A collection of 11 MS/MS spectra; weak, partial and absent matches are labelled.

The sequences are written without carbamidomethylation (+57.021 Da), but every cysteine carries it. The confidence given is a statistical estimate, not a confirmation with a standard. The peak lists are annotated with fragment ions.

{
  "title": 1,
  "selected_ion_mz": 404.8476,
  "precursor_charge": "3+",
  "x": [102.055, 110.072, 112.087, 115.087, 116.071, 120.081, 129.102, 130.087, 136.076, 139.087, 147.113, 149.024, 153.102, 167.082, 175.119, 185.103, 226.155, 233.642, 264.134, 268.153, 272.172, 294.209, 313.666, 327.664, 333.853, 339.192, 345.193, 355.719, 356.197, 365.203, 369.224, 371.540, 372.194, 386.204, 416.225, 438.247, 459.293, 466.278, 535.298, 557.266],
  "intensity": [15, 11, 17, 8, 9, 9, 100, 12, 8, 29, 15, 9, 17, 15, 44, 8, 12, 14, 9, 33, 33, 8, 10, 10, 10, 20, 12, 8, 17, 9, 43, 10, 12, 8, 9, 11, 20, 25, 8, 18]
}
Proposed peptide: unassigned

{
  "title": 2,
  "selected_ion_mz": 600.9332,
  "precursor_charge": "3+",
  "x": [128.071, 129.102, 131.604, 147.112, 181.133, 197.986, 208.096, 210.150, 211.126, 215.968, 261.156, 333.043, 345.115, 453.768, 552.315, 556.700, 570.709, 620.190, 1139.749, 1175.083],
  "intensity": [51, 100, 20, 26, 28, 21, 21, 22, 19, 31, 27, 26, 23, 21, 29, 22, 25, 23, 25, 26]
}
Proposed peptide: not identified

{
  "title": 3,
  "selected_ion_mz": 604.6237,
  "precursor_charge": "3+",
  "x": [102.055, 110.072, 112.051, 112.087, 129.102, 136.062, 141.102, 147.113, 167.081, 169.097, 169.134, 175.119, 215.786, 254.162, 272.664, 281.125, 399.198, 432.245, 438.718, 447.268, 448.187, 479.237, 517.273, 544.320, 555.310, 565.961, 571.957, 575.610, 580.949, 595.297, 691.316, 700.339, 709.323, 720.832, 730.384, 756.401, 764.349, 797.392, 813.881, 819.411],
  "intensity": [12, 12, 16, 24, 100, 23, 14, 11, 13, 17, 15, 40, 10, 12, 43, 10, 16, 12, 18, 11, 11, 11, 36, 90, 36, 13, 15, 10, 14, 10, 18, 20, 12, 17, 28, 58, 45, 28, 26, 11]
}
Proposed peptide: unidentified

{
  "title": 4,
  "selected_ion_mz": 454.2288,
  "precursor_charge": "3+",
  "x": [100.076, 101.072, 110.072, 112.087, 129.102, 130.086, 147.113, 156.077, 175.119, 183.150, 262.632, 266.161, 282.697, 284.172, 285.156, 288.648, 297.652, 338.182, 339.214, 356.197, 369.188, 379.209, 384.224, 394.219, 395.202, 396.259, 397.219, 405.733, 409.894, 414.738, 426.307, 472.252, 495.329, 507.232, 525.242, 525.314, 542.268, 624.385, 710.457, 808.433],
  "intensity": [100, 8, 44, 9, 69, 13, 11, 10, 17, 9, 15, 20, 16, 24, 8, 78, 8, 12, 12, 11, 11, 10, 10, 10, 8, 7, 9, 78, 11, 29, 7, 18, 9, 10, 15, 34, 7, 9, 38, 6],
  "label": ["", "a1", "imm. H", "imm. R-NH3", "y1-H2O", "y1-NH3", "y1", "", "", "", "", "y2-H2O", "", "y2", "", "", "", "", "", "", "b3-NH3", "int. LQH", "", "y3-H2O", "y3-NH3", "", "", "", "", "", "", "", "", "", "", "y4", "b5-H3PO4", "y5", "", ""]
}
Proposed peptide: QTRSS(ph)PVLQHK
Estimated probability: 75%
Alternatives: QTRS(ph)SPVLQHK, 20%

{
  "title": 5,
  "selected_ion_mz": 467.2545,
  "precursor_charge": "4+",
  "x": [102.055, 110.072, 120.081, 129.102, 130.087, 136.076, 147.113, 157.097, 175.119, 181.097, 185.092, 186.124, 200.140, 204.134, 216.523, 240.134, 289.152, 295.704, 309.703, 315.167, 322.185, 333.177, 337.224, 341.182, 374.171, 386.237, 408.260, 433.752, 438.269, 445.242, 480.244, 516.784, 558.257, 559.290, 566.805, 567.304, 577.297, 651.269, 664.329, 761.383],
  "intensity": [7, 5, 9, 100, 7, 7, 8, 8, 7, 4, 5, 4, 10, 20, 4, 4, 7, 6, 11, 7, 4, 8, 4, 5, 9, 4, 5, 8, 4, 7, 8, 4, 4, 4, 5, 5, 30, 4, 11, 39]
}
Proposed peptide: unassigned

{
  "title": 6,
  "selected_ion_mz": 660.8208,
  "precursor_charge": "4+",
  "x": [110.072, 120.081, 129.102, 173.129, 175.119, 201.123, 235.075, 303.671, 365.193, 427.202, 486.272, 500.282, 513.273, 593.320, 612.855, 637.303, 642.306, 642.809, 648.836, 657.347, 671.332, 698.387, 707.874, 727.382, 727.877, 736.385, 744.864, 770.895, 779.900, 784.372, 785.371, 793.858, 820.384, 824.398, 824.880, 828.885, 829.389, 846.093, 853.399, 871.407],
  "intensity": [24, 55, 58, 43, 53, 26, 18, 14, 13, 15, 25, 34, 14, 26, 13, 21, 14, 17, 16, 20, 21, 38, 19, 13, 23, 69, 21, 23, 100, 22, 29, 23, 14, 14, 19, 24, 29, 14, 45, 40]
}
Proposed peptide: unassigned

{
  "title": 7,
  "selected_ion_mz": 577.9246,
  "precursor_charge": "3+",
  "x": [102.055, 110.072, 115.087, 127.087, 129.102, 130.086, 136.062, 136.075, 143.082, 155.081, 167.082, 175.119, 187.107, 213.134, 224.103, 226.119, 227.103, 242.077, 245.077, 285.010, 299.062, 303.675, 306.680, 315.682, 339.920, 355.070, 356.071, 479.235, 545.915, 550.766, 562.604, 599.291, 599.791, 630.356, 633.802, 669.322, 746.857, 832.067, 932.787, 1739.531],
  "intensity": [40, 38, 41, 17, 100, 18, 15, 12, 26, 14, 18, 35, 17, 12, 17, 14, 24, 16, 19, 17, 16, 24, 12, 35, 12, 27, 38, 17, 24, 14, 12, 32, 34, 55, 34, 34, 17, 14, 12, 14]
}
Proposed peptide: no peptide assigned

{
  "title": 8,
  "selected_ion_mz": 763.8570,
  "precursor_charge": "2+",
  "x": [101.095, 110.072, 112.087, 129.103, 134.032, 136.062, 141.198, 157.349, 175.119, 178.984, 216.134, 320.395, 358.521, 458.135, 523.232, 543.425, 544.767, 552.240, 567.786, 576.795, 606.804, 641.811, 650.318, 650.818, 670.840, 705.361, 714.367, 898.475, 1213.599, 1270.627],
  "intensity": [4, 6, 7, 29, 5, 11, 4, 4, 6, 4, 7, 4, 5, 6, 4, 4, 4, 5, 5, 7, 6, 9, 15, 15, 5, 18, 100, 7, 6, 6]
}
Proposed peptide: no confident match

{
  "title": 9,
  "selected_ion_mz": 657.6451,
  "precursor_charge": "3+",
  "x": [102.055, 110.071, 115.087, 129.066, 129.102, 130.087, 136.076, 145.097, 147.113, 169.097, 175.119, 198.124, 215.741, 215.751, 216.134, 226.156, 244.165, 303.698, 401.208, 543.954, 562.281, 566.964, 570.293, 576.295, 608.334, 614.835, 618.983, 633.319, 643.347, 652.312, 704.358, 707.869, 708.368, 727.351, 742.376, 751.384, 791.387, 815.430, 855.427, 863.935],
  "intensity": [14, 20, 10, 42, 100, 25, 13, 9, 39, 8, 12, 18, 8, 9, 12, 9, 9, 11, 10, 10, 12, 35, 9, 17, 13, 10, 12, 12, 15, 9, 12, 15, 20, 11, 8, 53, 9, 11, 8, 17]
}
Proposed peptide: not identified

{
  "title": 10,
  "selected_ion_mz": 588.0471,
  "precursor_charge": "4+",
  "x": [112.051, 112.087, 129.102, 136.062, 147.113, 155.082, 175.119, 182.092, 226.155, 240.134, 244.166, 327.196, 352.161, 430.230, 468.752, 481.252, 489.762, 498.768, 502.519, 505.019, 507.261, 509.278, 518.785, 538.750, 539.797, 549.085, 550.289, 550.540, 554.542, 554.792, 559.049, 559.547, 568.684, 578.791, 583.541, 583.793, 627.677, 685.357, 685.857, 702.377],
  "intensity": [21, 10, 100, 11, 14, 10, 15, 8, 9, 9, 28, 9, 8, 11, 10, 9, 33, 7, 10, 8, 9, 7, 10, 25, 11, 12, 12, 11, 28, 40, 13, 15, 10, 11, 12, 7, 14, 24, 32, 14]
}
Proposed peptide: no peptide assigned

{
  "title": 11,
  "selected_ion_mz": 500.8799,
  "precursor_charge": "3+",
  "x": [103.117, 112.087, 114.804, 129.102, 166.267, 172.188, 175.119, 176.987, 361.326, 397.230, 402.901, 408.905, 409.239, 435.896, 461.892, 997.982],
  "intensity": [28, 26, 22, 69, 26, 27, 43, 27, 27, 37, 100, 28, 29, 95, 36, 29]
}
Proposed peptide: unidentified

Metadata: The biological material was derived from Homo sapiens. The mass spectrometer used for acquisition was Q Exactive HF.